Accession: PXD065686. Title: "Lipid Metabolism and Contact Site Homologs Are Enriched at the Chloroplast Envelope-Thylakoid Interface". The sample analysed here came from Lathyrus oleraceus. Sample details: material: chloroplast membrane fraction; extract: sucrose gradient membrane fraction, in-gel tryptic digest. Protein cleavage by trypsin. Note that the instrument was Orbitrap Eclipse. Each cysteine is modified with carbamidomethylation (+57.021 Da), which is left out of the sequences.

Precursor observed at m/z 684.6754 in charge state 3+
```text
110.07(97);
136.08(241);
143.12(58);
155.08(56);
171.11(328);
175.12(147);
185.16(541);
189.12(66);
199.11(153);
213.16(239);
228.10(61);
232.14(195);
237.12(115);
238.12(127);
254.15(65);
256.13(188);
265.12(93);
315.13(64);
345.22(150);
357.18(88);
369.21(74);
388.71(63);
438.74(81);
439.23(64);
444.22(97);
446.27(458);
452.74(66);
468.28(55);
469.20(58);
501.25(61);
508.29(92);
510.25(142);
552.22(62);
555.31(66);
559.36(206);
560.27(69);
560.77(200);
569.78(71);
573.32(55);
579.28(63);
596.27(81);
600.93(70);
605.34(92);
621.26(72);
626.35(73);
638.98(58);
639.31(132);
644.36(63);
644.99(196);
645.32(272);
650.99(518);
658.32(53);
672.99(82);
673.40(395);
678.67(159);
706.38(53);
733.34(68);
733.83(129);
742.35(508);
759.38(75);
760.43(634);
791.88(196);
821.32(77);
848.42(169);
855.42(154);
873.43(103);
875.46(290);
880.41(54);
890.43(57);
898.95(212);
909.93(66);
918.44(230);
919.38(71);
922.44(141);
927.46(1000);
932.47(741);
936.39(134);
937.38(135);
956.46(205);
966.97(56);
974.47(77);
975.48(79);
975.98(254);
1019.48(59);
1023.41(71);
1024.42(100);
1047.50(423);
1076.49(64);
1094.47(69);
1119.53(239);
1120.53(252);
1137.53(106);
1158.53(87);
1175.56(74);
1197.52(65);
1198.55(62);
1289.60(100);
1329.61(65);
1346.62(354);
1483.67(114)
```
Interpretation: TPGTIVHGNQDGN(+0.98)SNLTIGR [90%]; or TPGTLVHGNQDGN(+0.98)SNLTIGR [10%]
PTMs: deamidation on N13
Formula: C84H138N28O32
Monoisotopic mass: 2051.0032 Da
Error: +0.6 ppm
Backbone bonds with an ion: 19 of 19
Assignments under the best match: 175.12 = y1 | 232.14 = y2 | 345.22 = y3 | 446.27 = y4 | 559.36 = y5 | 673.40 = y6 | 760.43 = y7 | 875.46 = y8 | 932.47 = y9 | 1047.50 = y10 | 1175.56 = y11 | 1289.60 = y12 | 1346.62 = y13 | 1483.67 = y14 | 742.35 = y14^2+ | 791.88 = y15^2+ | 848.42 = y16^2+ | 898.95 = y17^2+ | 927.46 = y18^2+ | 975.98 = y19^2+ | 650.99 = y19^3+ | 199.11 = b2 | 256.13 = b3 | 357.18 = b4 | 706.38 = b7 | 439.23 = b9^2+ | 1120.53 = b11 | 560.77 = b11^2+ | 1158.53 = y11-17 | 579.28 = y11-18^2+ | 1329.61 = y13-17 | 733.34 = y14-18^2+ | 733.83 = y14-17^2+ | 890.43 = y17-17^2+ | 918.44 = y18-18^2+ | 966.97 = y19-18^2+ | 238.12 = b3-18 | 171.11 = a2 | 678.67 = prec-18^3+ | 155.08 = int PG | 185.16 = int IV-28 | 213.16 = int IV | 369.21 = int PGTI | 468.28 = int PGTIV | 605.34 = int PGTIVH | 110.07 = imm. H